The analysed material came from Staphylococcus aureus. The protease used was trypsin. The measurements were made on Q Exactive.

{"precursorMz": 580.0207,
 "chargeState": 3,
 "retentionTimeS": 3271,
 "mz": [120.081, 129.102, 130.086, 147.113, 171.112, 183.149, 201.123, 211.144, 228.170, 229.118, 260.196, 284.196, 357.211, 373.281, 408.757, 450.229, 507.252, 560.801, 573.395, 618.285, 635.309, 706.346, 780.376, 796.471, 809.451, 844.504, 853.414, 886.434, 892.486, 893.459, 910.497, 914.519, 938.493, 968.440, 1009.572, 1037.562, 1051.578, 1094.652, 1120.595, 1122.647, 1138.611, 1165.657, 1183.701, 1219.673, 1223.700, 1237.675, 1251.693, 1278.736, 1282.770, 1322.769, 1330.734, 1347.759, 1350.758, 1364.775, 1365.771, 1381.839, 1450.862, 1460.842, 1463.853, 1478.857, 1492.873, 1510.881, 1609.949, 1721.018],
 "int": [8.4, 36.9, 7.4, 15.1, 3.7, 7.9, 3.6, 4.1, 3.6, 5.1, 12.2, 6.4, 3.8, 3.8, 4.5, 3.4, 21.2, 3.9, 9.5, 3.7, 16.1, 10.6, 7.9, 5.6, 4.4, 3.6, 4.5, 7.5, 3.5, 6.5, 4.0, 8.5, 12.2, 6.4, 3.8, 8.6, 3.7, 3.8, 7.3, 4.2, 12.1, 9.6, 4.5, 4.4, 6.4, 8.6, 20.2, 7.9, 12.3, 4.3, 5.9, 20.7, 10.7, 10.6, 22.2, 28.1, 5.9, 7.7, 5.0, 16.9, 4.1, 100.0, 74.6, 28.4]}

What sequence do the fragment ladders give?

Neutral mass 1737.040 Da (precursor m/z 580.0207, 3+).

Reading from the C-terminal end, the y series starts at water plus a proton (19.018):
y1 147.113: +128.095 = K
y2 260.196: +113.083 = L/I
y3 373.281: +113.085 = L/I
y5 573.395: +200.114 = maybe L/I + S, or T + V; order not shown
y(n) 914.519: +341.124 = a gap, left open
y(n) 1183.701: +269.182 = maybe L/I + R; order not shown
y(n) 1282.770: +99.069 = V
y(n) 1381.839: +99.069 = V
y(n) 1510.881: +129.042 = E
y(n) 1609.949: +99.068 = V
Beyond the last y ion, up to the whole peptide (MH+): 128.10 = K

b ladder, starting at 1.007 for a proton, read from the N-terminus:
b2 228.170: +227.163 = maybe K + V; order not shown
b3 357.211: +129.041 = E
b(n) 1165.657: +808.446 = a gap, left open
b(n) 1278.736: +113.079 = L/I
b(n) 1365.771: +87.035 = S
b(n) 1478.857: +113.086 = L/I
Remaining mass between the last b ion and MH+ - H2O: 241.18 = maybe K + L/I; order not shown

What the steps support is KVEVV(269.182 Da)(341.124 Da)LSLLK; they leave the rest open. Mass does not tell L from I, so L stands for either.

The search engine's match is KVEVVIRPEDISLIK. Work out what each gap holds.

The gap of 269.182 is IR, calculated 269.185.
The gap of 341.124 is PED, calculated 341.122.
Its calculated mass is 1737.040 Da, and the precursor gives 1737.040.

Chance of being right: 0.99
Peak annotations:
129.102: y1-H2O+
130.086: y1-NH3+
147.113: y1+
201.123: IS internal
211.144: b2-NH3+
228.170: b2+
229.118: VE internal
260.196: y2+
357.211: b3+
373.281: y3+
573.395: y5+
796.471: b14++
914.519: y8+
1165.657: b10+
1183.701: y10+
1278.736: b11+
1282.770: y11+
1347.759: b12-H2O+
1365.771: b12+
1381.839: y12+
1450.862: a13+
1460.842: b13-H2O+
1478.857: b13+
1492.873: y13-H2O+
1510.881: y13+
1609.949: y14+